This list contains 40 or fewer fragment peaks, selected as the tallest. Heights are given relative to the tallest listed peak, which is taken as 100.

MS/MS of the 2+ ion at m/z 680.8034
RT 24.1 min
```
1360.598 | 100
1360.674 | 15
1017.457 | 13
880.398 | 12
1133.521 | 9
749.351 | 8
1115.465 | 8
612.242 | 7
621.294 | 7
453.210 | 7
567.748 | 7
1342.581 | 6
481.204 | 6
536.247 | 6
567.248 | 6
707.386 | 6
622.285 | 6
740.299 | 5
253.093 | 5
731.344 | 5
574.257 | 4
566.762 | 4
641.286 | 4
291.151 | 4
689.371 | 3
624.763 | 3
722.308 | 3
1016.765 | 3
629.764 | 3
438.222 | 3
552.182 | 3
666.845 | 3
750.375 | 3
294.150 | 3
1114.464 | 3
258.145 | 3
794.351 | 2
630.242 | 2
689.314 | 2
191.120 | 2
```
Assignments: [(621.294, "y5"), (749.351, "y6 +Q"), (880.398, "y7 +M"), (1017.457, "y8 +H"), (481.204, "b4"), (612.242, "b5 +M"), (740.299, "b6 +Q"), (731.344, "y6-H2O"), (1114.464, "y9-H2O"), (1115.465, "y9-NH3"), (453.210, "a4"), (1360.598, "parent")]
Shortlist:
* LDDHMQTMVDR | high, 90%
Elemental formula: C54H89N17O20S2
Calculated mass: 1359.5911 Da
Protein: Beta-lactamase family protein (CCNA_01638, A0A0H3C8K6)
Protein's organism: Caulobacter vibrioides
Precursor neutral mass: 1359.592 Da

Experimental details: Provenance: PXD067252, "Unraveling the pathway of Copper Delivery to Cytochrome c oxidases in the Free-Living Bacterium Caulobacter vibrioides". Species: Caulobacter vibrioides NA1000. The sample: strain: NA1000; material: whole cells. Proteins were proteolysed with trypsin. Instrument = timsTOF Pro.